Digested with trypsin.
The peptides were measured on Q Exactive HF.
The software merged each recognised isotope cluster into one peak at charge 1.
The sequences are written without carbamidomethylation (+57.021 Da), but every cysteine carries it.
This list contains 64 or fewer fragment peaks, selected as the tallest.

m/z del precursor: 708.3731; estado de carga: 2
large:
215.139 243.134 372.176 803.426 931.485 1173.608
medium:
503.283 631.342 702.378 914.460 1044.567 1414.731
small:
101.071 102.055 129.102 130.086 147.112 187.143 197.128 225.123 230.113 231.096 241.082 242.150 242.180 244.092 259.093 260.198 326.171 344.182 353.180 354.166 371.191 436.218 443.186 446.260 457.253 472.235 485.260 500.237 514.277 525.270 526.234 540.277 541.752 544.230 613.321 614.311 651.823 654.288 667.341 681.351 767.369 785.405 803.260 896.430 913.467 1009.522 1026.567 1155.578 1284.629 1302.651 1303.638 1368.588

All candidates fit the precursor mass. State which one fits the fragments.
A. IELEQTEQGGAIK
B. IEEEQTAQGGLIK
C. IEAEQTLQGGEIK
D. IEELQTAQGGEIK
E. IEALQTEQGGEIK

D
Matched b and y fragment ions: 11 for A, 8 for B, 11 for C, 18 for D and 11 for E.

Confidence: almost certain
Annotation:
y1: 147.112
y2: 260.198
y4: 446.260
y5: 503.283
y6: 631.342
y7: 702.378
y8: 803.426
y9: 931.485
y10: 1044.567
y11: 1173.608
y12: 1302.651
y12++: 651.823
b2: 243.134
b3: 372.176
b4: 485.260
b5: 613.321
b7: 785.405
b8: 913.467
y1-H2O: 129.102
y1-NH3: 130.086
y6-NH3: 614.311
y9-NH3: 914.460
y10-H2O: 1026.567
y10-NH3++: 514.277
y12-H2O: 1284.629
b2-H2O: 225.123
b3-H2O: 354.166
b8-NH3: 896.430
a2: 215.139
a3: 344.182
internal QT: 230.113
internal EE-CO: 231.096
internal EE-H2O: 241.082
internal LQ: 242.150
internal GGE: 244.092
internal EE: 259.093
internal ELQ-H2O: 353.180
internal ELQ: 371.191
internal EELQ: 500.237
Imm-Q: 101.071
Imm-E: 102.055